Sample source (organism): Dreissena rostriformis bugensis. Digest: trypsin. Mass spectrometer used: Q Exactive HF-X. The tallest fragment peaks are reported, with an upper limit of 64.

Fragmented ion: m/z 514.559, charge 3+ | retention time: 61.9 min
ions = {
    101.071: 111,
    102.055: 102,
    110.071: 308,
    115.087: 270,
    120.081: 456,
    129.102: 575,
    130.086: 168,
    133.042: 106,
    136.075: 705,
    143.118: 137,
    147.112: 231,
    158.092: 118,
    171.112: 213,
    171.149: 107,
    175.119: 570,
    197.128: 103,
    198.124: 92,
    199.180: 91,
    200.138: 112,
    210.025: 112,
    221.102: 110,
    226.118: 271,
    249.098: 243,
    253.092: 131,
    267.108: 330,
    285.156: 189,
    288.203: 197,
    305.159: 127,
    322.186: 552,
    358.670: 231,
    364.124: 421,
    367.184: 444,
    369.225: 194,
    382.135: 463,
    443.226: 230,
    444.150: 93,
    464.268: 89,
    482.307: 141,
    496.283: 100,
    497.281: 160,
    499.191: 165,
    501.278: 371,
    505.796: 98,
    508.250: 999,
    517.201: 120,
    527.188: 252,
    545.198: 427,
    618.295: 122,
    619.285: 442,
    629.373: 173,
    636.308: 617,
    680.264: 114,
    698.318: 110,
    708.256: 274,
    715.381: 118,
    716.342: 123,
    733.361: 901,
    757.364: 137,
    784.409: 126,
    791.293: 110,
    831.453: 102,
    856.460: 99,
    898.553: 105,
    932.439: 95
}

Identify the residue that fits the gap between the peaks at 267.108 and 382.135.
The distance between the peaks is 115.027, which fits the residue mass of aspartate (D), 115.027.

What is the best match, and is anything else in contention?
EHDYYTPQGEFR 99%

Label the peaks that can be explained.
* 101.071 = Imm-Q
* 102.055 = a1
* 110.071 = Imm-H
* 120.081 = Imm-F
* 136.075 = Imm-Y
* 158.092 = y1-NH3
* 175.119 = y1
* 226.118 = y3²⁺
* 249.098 = b2-H2O
* 253.092 = internal HD
* 267.108 = b2
* 305.159 = y2-NH3
* 322.186 = y2
* 358.670 = y6-NH3²⁺
* 364.124 = b3-H2O
* 367.184 = y6²⁺
* 382.135 = b3
* 508.250 = y4
* 517.201 = a4
* 527.188 = b4-H2O
* 545.198 = b4
* 618.295 = y5-H2O
* 619.285 = y5-NH3
* 636.308 = y5
* 680.264 = a5
* 708.256 = b5
* 733.361 = y6
* 791.293 = b6-H2O

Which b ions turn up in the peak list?
b2, b3, b4 and b5.